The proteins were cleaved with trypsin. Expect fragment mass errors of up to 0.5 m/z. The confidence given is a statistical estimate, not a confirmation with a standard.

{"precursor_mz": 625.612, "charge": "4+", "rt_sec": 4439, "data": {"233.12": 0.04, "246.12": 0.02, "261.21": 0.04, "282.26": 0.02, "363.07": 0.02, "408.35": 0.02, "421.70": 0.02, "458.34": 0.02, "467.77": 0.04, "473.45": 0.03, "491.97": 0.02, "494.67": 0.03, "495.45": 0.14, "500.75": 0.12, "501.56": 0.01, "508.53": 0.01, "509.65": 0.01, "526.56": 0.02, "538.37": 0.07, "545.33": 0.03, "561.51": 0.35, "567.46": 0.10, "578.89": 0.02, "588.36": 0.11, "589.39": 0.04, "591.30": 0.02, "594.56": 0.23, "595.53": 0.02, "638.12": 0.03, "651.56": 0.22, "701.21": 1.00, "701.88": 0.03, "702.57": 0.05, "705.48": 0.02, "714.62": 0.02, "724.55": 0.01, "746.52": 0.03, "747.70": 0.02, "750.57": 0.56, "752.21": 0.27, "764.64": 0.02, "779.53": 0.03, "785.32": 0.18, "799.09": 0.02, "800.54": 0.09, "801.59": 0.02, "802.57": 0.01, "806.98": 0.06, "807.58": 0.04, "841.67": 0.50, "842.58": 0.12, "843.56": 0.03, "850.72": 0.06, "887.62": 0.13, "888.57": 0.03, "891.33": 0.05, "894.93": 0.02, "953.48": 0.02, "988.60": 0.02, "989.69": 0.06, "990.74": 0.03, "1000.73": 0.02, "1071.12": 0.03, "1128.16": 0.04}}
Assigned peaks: y4 at 473.45, y5 at 588.36, y7 at 800.54, y8 at 887.62, y9 at 1000.73, b10 2+ at 545.33, b12 2+ at 651.56, b14 2+ at 750.57, b15 2+ at 806.98, b16 2+ at 850.72, b16 3+ at 567.46, b20 2+ at 1071.12, b21 3+ at 752.21, b16-H2O 2+ at 841.67, b16-H2O 3+ at 561.51, b17-H2O 3+ at 594.56, y9 2+ or b14 3+ at 500.75, b13 2+ or y6 at 701.21, b22 3+ or b7-NH3 at 785.32, y5 isotope at 589.39, y7 isotope at 801.59, y8 isotope at 888.57
Proposed peptide: IAVHRPQDGDLVVVLSVIDNLVK
Estimated probability: 99%
Alternative assignments: none close
Chemical formula: C112H191N31O33
Calculated mass: 2498.4221 Da
Backbone bonds with an ion: 9 of 22
Neutral mass: 2498.419 Da
Order taken from the database: I1-D10, L11-V12, V17-I18, V22-K23